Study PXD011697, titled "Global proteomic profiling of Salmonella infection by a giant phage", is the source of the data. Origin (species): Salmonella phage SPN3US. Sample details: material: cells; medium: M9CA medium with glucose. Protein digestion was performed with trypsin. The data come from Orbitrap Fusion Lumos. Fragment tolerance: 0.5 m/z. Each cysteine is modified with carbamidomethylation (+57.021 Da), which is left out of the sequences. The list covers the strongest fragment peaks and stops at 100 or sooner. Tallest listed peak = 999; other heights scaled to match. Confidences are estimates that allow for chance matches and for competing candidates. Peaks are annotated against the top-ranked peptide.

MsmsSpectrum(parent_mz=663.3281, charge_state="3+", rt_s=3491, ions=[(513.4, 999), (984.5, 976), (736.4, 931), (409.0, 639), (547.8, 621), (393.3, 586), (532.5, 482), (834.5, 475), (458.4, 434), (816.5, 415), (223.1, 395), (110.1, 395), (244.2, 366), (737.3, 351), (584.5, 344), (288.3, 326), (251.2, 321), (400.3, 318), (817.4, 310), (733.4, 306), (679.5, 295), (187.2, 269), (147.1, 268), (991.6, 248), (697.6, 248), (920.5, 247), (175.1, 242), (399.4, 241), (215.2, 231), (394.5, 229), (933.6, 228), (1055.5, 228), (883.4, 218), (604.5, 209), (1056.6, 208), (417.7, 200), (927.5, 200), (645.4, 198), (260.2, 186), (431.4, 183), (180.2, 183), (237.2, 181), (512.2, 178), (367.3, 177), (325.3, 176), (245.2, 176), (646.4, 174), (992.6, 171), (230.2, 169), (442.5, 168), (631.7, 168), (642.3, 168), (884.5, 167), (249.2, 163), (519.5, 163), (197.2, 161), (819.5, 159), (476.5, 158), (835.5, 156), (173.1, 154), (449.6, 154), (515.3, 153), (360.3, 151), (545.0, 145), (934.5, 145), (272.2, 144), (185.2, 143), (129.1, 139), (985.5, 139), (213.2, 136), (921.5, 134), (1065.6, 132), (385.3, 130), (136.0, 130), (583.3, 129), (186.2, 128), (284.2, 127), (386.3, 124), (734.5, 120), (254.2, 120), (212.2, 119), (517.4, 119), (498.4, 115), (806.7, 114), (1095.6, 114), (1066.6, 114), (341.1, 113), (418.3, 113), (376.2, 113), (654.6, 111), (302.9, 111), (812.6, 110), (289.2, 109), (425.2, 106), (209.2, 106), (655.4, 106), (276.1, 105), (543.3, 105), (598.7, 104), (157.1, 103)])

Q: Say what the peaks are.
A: 175.1 [y1 +R] | 289.2 [y2 +N] | 360.3 [y3 +A] | 431.4 [y4 +A] | 532.5 [y5 +T] | 679.5 [y6 +F] | 736.4 [y7 +G] | 883.4 [y8 +M(ox)] | 442.5 [y8²⁺] | 984.5 [y9 +T] | 1055.5 [y10 +A] | 251.2 [b2 +HI] | 393.3 [b4 +AA] | 197.2 [b4²⁺] | 302.9 [b6²⁺ +PN] | 733.4 [b7 +E] | 367.3 [b7²⁺] | 834.5 [b8 +T] | 933.6 [b9 +V] | 272.2 [y2-NH3] | 515.3 [y5-NH3] | 816.5 [b8-H2O] | 458.4 [b9-H2O²⁺] | 223.1 [a2] | 110.1 [Imm-H] | 734.5 [b7 isotope] | 737.3 [y7 isotope] | 835.5 [b8 isotope] | 934.5 [b9 isotope] | 985.5 [y9 isotope]

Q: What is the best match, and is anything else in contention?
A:
1) HIAAPNETVATM(ox)GFTAANR [99%]